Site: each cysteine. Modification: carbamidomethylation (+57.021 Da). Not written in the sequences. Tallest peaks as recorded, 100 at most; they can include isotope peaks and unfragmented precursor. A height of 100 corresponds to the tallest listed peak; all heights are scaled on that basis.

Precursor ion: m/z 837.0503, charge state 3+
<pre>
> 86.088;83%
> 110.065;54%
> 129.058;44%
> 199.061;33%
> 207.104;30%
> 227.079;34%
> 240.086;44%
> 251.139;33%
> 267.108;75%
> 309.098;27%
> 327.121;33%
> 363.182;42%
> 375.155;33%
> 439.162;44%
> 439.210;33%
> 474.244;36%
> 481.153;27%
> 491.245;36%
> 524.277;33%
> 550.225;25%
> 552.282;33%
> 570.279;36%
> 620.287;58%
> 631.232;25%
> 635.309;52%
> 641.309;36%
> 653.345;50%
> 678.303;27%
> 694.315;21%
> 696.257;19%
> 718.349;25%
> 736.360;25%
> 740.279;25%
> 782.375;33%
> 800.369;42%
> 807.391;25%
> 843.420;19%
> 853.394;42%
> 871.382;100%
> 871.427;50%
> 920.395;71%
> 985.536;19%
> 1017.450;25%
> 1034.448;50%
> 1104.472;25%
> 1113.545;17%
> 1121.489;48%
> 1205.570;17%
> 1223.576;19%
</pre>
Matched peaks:
y3: 363.182
y4: 491.245
b5: 552.282
y5: 620.287
b6-18: 635.309
b7-64: 736.360
b7: 800.369
b8-18: 853.394
b8: 871.382
y8: 920.395
y9: 1034.448
b10: 1113.545
y10: 1121.489
b11-18: 1223.576
Leading candidate: ATEHITM(ox)AIEQFSNGNEEQSEK
Est. probability: 90%
Monoisotopic mass: 2508.1075 Da
Mass error: +8.6 ppm
Intensity explained: 35%
Bonds covered: 10 of 21
Measured neutral mass: 2508.129 Da

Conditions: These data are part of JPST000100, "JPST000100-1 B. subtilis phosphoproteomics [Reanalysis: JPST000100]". The biological material was derived from Bacillus subtilis. Sample conditions: extract: phosphopeptide enrichment. The enzyme used for digestion was trypsin. Instrument of acquisition: TripleTOF 5600.